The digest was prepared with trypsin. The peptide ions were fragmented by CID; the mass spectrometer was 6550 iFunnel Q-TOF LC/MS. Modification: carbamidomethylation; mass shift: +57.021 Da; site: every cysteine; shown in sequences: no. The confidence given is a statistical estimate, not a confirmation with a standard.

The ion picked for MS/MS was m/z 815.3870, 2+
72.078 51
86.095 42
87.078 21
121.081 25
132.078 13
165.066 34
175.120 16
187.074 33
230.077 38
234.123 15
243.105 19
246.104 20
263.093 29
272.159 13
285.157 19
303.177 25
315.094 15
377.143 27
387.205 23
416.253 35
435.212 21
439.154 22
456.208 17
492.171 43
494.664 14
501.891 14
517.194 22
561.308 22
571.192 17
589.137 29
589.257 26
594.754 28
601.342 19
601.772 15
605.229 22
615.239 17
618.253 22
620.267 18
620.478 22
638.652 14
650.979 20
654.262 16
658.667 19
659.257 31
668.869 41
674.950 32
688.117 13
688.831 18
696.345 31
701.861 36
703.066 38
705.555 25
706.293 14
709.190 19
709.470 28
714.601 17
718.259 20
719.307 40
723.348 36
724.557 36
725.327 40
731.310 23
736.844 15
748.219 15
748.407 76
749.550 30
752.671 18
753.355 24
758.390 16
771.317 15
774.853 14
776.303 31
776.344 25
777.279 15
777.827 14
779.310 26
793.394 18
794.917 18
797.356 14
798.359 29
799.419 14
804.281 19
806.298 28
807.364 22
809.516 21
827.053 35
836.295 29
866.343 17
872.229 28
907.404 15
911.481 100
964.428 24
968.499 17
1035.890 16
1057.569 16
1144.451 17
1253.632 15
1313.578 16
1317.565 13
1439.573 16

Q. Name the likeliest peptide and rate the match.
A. NDFDNLYFNALQR (very strong, 99%)

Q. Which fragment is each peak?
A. 86.095 is Imm-L/I | 175.120 is y1 | 230.077 is b2 | 303.177 is y2 | 377.143 is b3 | 416.253 is y3 | 492.171 is b4 | 601.342 is y5 | 719.307 is b6 | 748.407 is y6 | 911.481 is y7 | 1253.632 is y10

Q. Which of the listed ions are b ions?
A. b2, b3, b4 and b6.

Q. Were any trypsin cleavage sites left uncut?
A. It has none.

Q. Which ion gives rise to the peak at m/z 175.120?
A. Peak m/z 175.120 -> y1: the last residue (R), charge 1+.

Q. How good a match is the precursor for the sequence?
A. theoretical_mz=815.3864; error=+0.7 ppm.